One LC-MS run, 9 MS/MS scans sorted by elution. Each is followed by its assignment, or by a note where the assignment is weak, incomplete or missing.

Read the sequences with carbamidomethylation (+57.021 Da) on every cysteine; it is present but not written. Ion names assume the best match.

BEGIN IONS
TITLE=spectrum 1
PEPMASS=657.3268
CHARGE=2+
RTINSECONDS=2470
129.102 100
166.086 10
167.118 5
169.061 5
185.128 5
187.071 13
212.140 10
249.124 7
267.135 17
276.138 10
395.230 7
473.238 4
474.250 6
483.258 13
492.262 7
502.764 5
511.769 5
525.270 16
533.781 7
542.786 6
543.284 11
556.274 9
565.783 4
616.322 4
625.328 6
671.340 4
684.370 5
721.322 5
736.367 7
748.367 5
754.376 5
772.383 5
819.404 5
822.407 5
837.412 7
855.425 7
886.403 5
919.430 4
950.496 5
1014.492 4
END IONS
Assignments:
| m/z | ion |
|---|---|
| 129.102 | y1-H2O+ |
| 483.258 | y9-H2O++ |
| 187.071 | b2+ |
| 556.274 | b6+ |
| 837.412 | y8-H2O+ |
| 855.425 | y8+ |
| 492.262 | y9++ |
| 169.061 | b2-H2O+ |
| 671.340 | y6+ |
Call: [Formyl]-ASGSKPSPSPENK
Probability: 0.30
Next best: AS[Formyl]GSKPSPSPENK 0.10; something else 0.60
These differ only in where the modification sits.

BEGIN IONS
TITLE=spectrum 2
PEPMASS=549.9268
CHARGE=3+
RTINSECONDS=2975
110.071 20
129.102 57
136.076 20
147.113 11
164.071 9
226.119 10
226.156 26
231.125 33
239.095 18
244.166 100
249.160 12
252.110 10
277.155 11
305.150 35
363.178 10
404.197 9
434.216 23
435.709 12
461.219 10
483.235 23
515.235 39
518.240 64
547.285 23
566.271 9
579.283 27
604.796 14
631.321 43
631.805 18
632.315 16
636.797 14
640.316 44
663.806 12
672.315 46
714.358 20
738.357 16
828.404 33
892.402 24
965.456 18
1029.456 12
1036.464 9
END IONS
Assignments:
| m/z | ion |
|---|---|
| 244.166 | y2+ |
| 518.240 | y5+ |
| 129.102 | y1-H2O+ |
| 672.315 | y12++ |
| 640.316 | y12-CH4SO++ |
| 631.321 | y6+ |
| 515.235 | y9++ |
| 305.150 | b2+ |
| 828.404 | y8-CH4SO+ |
| 579.283 | y10++ |
| 226.156 | y2-H2O+ |
| 892.402 | y8+ |
| 483.235 | y9-CH4SO++ |
| 547.285 | y10-CH4SO++ |
| 714.358 | y7-CH4SO+ |
| 136.076 | imm. Y |
| 110.071 | imm. H |
| 738.357 | b6-H2O+ |
| 604.796 | y11-CH4SO++ |
| 636.797 | y11++ |
| 435.709 | b7++ |
| 1029.456 | y9+ |
| 663.806 | y12-NH3++ |
| 277.155 | a2+ |
| 147.113 | y1+ |
| 461.219 | y4+ |
| 252.110 | internal-HN |
| 404.197 | y3+ |
| 164.071 | a1+ |
Call: [Formyl]-YIADKHNM[Oxidation]LGGCPK
Probability: 0.80
Next best: something else 0.20

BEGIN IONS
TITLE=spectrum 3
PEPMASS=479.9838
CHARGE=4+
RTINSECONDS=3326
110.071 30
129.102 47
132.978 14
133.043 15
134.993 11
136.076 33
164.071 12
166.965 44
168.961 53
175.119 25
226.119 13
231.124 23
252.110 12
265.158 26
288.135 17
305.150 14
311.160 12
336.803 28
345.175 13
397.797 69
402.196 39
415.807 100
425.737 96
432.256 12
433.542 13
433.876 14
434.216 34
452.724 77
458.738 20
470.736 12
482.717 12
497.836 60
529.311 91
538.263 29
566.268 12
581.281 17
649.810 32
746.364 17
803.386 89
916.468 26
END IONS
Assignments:
| m/z | ion |
|---|---|
| 529.311 | y4+ |
| 803.386 | y7+ |
| 402.196 | y7++ |
| 136.076 | imm. Y |
| 649.810 | y11++ |
| 110.071 | imm. H |
| 538.263 | y14+++ |
| 265.158 | y4++ |
| 916.468 | y8+ |
| 175.119 | y1+ |
| 458.738 | y8++ |
| 581.281 | y10++ |
| 746.364 | y6+ |
| 133.043 | imm. C(cam) |
| 305.150 | b2+ |
| 433.876 | y11+++ isotope |
| 433.542 | y11+++ |
| 345.175 | y5++ |
| 432.256 | y3+ |
| 164.071 | a1+ |
| 252.110 | internal-HN |
Call: [Formyl]-YIADKHNMLGGCPKER
Probability: 0.70
Next best: YIADK[Formyl]HNMLGGCPKER 0.05; something else 0.25
These differ only in where the modification sits.

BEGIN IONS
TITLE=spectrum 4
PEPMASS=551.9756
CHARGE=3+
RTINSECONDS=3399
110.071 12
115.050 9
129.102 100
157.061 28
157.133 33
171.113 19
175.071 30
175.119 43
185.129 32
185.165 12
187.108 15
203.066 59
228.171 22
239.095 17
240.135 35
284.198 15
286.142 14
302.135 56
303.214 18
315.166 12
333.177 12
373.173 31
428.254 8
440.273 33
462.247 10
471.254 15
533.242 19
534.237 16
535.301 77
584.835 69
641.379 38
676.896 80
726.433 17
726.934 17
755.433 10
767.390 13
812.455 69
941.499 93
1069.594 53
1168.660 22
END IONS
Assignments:
| m/z | ion |
|---|---|
| 941.499 | y7+ |
| 676.896 | y11++ |
| 535.301 | y8++ |
| 812.455 | y6+ |
| 584.835 | y9++ |
| 203.066 | b2+ |
| 302.135 | b3+ |
| 1069.594 | y8+ |
| 175.119 | y1+ |
| 641.379 | y10++ |
| 157.133 | internal-AI-CO |
| 440.273 | y3+ |
| 185.129 | internal-AI |
| 373.173 | b4+ |
| 175.071 | a2+ |
| 1168.660 | y9+ |
| 228.171 | internal-VK |
| 171.113 | internal-VA |
| 303.214 | y2+ |
| 726.934 | y12++ isotope |
| 726.433 | y12++ |
| 284.198 | internal-VAI |
| 471.254 | y7++ |
| 286.142 | internal-DVA |
| 315.166 | internal-KEG |
| 110.071 | imm. H |
| 462.247 | y7-H2O++ |
| 755.433 | y5+ |
Call: SDVAIVKEGW[Oxidation]LHKR
Probability: 0.75
Next best: something else 0.25

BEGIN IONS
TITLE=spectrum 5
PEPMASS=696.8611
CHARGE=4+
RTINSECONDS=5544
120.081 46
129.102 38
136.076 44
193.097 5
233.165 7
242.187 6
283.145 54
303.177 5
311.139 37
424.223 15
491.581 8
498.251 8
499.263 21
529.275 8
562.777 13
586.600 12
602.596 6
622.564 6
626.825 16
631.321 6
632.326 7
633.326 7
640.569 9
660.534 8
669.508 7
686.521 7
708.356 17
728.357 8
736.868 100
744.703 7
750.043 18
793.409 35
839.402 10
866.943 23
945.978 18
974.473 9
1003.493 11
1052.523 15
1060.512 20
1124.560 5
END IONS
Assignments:
| m/z | ion |
|---|---|
| 736.868 | y12++ |
| 283.145 | a2+ |
| 120.081 | imm. F |
| 136.076 | imm. Y |
| 311.139 | b2+ |
| 793.409 | y13++ |
| 866.943 | y14++ |
| 499.263 | y4+ |
| 1060.512 | y18++ |
| 945.978 | y16++ |
| 750.043 | y19+++ |
| 708.356 | y11++ |
| 626.825 | y10++ |
| 424.223 | b3+ |
| 562.777 | y9++ |
| 1003.493 | y17++ |
| 839.402 | y7+ |
| 529.275 | y13+++ |
| 728.357 | y12-NH3++ |
| 498.251 | y8++ |
| 491.581 | y12+++ |
| 242.187 | internal-LK |
| 303.177 | y2+ |
Call: YFLLKNDGTFIGYKERPQDVD[Dehydrated]QR
Probability: 0.85
Next best: something else 0.15
Mass error: +4.4 ppm; Protein's organism: Homo sapiens

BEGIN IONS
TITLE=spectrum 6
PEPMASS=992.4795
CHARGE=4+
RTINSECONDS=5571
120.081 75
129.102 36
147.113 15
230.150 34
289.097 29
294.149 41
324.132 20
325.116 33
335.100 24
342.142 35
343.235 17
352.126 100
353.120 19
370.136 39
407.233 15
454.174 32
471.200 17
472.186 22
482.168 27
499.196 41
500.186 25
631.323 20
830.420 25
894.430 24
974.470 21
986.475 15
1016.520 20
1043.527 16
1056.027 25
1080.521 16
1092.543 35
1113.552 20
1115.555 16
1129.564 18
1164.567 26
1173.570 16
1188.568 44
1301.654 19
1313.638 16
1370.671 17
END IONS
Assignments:
| m/z | ion |
|---|---|
| 352.126 | b4-H2O+ |
| 120.081 | imm. F |
| 499.196 | b5-H2O+ |
| 294.149 | y2+ |
| 370.136 | b4+ |
| 129.102 | y1-H2O+ |
| 342.142 | a4+ |
| 230.150 | y2-CH4SO+ |
| 830.420 | y7-CH4SO+ |
| 631.323 | y5-CH4SO+ |
| 1016.520 | y9-CH4SO+ |
| 1370.671 | b24++ |
| 343.235 | y3-CH4SO+ |
| 1080.521 | y9+ |
| 1313.638 | b23++ |
| 1173.570 | y20-H2O++ |
| 147.113 | y1+ |
| 407.233 | y3+ |
Call: ND[Dehydrated]GTFIGYKERPQDVDQREAPLNNFSVAQCQLM[Oxidation]K
Probability: 0.20
Next best: NDGTFIGYKERPQDVD[Dehydrated]QREAPLNNFSVAQCQLM[Oxidation]K 0.05; NDGT[Dehydrated]FIGYKERPQDVDQREAPLNNFSVAQCQLM[Oxidation]K 0.05; something else 0.70
These differ only in where the modification sits.

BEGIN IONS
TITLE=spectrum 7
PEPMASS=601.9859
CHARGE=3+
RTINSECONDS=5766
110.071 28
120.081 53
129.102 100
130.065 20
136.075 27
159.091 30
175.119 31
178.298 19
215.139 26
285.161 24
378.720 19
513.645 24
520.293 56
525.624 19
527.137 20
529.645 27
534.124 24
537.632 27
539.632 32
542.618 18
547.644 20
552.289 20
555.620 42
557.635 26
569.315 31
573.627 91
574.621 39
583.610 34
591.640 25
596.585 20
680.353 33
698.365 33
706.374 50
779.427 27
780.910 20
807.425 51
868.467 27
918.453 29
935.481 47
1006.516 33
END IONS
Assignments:
| m/z | ion |
|---|---|
| 520.293 | y4+ |
| 807.425 | y6+ |
| 706.374 | y5+ |
| 935.481 | y7+ |
| 1006.516 | y8+ |
| 680.353 | b6-H2O+ |
| 698.365 | b6+ |
| 175.119 | y1+ |
| 159.091 | imm. W |
| 918.453 | y7-NH3+ |
| 868.467 | b8+ |
| 215.139 | a2+ |
| 552.289 | b5-H2O+ |
| 780.910 | y13++ |
Call: ELGRNQVAQTWTMLR via the M+1 peak
Probability: 0.99
Protein's organism: Homo sapiens

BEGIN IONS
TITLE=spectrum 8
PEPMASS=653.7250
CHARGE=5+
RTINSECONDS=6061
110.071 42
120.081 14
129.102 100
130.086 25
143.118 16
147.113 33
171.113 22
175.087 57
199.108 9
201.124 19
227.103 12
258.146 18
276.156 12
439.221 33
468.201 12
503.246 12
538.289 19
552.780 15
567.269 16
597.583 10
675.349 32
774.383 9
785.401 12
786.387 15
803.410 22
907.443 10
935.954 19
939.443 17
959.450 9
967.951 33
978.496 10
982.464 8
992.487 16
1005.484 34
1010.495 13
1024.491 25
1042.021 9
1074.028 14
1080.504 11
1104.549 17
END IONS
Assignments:
| m/z | ion |
|---|---|
| 129.102 | y1-H2O+ |
| 110.071 | imm. H |
| 1005.484 | y7+ |
| 147.113 | y1+ |
| 439.221 | y3+ |
| 675.349 | y5+ |
| 1024.491 | b19++ |
| 130.086 | y1-NH3+ |
| 803.410 | y6+ |
| 171.113 | b2+ |
| 538.289 | y4+ |
| 258.146 | y2-H2O+ |
| 1104.549 | y8+ |
| 143.118 | a2+ |
| 567.269 | internal-VW[Oxidation]QH |
| 786.387 | y6-NH3+ |
| 552.780 | y8++ |
| 120.081 | imm. F |
| 785.401 | y6-H2O+ |
| 503.246 | y7++ |
| 276.156 | y2+ |
| 468.201 | internal-W[Oxidation]QH |
Call: LGGGSEDAKEIM[Oxidation]QHRFFAGIVW[Oxidation]QHVYEK
Probability: 0.40
Next best: something else 0.60

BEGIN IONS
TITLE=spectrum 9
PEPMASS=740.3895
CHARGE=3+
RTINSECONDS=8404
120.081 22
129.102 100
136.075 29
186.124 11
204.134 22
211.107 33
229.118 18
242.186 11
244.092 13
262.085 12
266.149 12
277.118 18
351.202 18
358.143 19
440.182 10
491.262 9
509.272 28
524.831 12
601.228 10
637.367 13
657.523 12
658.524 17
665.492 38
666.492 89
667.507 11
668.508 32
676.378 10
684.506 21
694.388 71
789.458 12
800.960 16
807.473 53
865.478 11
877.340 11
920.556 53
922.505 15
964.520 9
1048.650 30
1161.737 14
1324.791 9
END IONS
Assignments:
| m/z | ion |
|---|---|
| 129.102 | y1-H2O+ |
| 694.388 | y7+ |
| 807.473 | y8+ |
| 920.556 | y9+ |
| 211.107 | b2-H2O+ |
| 1048.650 | y10+ |
| 136.075 | imm. Y |
| 509.272 | y5+ |
| 120.081 | imm. F |
| 204.134 | y2+ |
| 358.143 | b3-H2O+ |
| 229.118 | b2+ |
| 277.118 | internal-EF |
| 351.202 | y3+ |
| 800.960 | y14++ |
| 922.505 | y16++ |
| 1161.737 | y11+ |
| 637.367 | y6+ |
| 244.092 | internal-NE |
| 789.458 | y8-H2O+ |
| 262.085 | internal-M[Oxidation]N |
| 524.831 | y10++ |
| 242.186 | internal-LK |
| 865.478 | y15++ |
| 186.124 | y2-H2O+ |
| 877.340 | b7-H2O+ |
| 440.182 | internal-FEY |
| 676.378 | y7-H2O+ |
| 601.228 | b5-H2O+ |
| 1324.791 | y12+ |
| 491.262 | y5-H2O+ |
Call: [Formyl]-VTM[Oxidation]NEFEYLKLLGKGTFGK
Probability: 0.75
Next best: VT[Formyl]M[Oxidation]NEFEYLKLLGKGTFGK 0.10; something else 0.15
These differ only in where the modification sits.
Protein's organism: Homo sapiens

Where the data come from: organism=Homo sapiens. Conditions of this sample: strain: HEK293T; material: cells; genotype: HA-AKT1 overexpression; time: 48 h post transfection; extract: HA immunoprecipitation, AKT1 gel band. Digestion was done with trypsin. The fragmentation method was HCD, and the measurements were made on Orbitrap Fusion Lumos.